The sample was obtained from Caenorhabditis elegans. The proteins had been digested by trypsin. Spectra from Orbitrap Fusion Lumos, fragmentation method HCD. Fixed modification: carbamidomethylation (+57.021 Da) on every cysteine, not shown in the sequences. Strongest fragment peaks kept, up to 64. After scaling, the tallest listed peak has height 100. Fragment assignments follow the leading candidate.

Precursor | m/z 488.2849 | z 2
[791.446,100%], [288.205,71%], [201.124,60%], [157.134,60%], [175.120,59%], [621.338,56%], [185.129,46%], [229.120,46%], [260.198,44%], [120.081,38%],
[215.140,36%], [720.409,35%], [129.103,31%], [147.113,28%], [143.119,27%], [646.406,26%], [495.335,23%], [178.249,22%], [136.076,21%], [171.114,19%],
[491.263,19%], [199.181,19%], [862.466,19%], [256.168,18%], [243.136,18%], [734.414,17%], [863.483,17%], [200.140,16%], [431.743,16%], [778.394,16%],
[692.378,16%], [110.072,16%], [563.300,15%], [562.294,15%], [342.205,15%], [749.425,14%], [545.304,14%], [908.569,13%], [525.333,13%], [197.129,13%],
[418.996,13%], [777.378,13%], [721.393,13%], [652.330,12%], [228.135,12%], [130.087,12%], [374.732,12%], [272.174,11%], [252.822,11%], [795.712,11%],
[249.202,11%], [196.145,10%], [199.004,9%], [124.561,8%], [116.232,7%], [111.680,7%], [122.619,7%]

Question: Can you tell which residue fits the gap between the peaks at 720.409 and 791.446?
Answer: The residue matching the gap of 71.037 is alanine (A), residue mass 71.037.

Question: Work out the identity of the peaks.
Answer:
| m/z | ion |
|---|---|
| 175.120 | y(1) |
| 288.205 | y(2) |
| 621.338 | y(5) |
| 720.409 | y(6) |
| 791.446 | y(7) |
| 185.129 | b(2) |
| 256.168 | b(3) |
| 157.134 | a(2) |
| 120.081 | Imm-F |

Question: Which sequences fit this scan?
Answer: AIAVAFDIR
Assignment confidence: confident, 98%

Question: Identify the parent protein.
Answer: Protein kinase domain-containing protein (hpo-11, G5ED17), residues 583 to 591 (other genes whose proteins hold it: 1).

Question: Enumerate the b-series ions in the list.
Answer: b2 and b3.

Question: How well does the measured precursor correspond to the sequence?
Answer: Error +0.3 ppm vs. calculated m/z 488.2847.